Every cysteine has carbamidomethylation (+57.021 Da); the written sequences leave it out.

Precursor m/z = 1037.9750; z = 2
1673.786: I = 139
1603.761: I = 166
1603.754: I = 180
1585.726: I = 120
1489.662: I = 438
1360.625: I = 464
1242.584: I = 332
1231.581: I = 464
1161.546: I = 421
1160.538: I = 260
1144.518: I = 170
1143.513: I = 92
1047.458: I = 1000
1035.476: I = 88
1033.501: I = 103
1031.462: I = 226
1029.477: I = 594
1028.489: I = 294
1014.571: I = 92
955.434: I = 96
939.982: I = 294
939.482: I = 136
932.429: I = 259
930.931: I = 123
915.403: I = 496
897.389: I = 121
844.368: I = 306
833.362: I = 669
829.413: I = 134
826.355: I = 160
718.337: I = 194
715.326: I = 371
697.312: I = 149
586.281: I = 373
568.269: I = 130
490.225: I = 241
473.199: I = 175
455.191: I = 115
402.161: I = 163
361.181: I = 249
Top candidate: SQADALEEALDVDDLEADR 0.99
Elemental formula: C84H135N23O38; Mass error: +0.8 ppm; Stretches of unproven order: S1-D4, D14-L15, A17-R19
Assigned peaks:
361.18  y3
490.23  y4
718.34  y6
833.36  y7
932.43  y8
1047.46  y9
1160.54  y10
1231.58  y11
1360.63  y12
1489.66  y13
1673.79  y15
402.16  b4
473.20  b5
586.28  b6
715.33  b7
844.37  b8
915.40  b9
1028.49  b10
1143.51  b11
1242.58  b12
1585.73  b15
455.19  b5-H2O
568.27  b6-H2O
697.31  b7-H2O
826.36  b8-H2O
897.39  b9-H2O

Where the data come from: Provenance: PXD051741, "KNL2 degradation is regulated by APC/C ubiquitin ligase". Material from Arabidopsis thaliana was analysed. Experimental condition: extract: IgG bead affinity purification, in-gel tryptic digest. Digestion enzyme: trypsin. The peptides were measured on maXis.